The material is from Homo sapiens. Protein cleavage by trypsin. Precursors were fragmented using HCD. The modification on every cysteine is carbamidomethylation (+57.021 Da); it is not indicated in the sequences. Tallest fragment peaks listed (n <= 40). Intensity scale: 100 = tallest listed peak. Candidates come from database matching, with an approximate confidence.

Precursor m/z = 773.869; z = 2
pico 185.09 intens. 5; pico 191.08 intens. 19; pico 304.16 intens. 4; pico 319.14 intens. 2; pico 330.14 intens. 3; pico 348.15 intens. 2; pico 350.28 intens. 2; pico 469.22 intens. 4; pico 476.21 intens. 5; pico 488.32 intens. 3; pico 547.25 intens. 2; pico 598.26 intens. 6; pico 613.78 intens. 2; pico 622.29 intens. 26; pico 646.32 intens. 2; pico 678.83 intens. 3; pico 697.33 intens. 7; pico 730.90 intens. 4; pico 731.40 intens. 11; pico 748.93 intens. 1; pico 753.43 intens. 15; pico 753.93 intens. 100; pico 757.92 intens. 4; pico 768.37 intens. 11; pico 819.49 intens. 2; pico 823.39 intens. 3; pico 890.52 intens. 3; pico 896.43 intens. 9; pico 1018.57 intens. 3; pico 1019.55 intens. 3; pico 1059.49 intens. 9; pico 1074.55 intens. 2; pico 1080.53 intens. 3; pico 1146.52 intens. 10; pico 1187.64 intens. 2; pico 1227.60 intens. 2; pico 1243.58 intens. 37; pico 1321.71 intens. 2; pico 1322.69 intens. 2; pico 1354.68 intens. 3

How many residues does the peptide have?
Peptide length = 12 residues.

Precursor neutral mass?
1545.723 Da [(m/z − 1.00728) × 2].

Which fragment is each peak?
  469.22 y3+ +YMR
  598.26 y4+ +E
  697.33 y5+ +V
  768.37 y6+ +A
  896.43 y7+ +Q
  1059.49 y8+ +Y
  1146.52 y9+ +S
  1243.58 y10+ +P
  622.29 y10++
  678.83 y11++ +L
  191.08 b1+ +[Carbamyl]-F
  304.16 b2+ +L
  613.78 y10-NH3++
  185.09 internal-PS
  330.14 internal-PSY-H2O
  348.15 internal-PSY
  476.21 internal-PSYQ
  547.25 internal-PSYQA
  646.32 internal-PSYQAV

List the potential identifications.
{"[Carbamyl]-FLPSYQAVEYMR": 0.99}

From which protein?
N(4)-(beta-N-acetylglucosaminyl)-L-asparaginase (AGA, P20933), residues 266 to 277.

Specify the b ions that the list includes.
b1 and b2.

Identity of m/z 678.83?
m/z 678.83: y11++, the last 11 residues (LPSYQAVEYMR), charge 2+.